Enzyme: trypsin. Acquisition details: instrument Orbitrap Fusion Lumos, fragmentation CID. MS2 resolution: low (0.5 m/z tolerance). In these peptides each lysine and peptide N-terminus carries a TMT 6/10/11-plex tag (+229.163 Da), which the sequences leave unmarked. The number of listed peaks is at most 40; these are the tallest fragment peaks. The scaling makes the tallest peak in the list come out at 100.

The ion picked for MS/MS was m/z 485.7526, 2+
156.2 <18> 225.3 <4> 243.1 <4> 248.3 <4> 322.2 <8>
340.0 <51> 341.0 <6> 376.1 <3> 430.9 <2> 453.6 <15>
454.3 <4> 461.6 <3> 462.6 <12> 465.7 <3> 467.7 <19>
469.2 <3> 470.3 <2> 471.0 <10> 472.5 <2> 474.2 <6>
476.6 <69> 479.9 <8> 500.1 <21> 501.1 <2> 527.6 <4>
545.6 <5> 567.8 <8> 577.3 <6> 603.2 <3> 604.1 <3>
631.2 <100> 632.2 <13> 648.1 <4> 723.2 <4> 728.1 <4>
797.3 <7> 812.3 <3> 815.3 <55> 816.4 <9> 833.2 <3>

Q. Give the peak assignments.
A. y3 = 340.0, y4 = 471.0, b3 = 500.1, b4 = 631.2, b5 = 728.1, b6 = 815.3, b6-H2O = 797.3, a4 = 603.2, prec-H2O++ = 476.6, b3 13C = 501.1, b4 13C = 632.2, b6 13C = 816.4

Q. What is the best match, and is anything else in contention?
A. NGVMPSH
Estimated confidence: very likely

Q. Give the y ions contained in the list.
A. y3 and y4.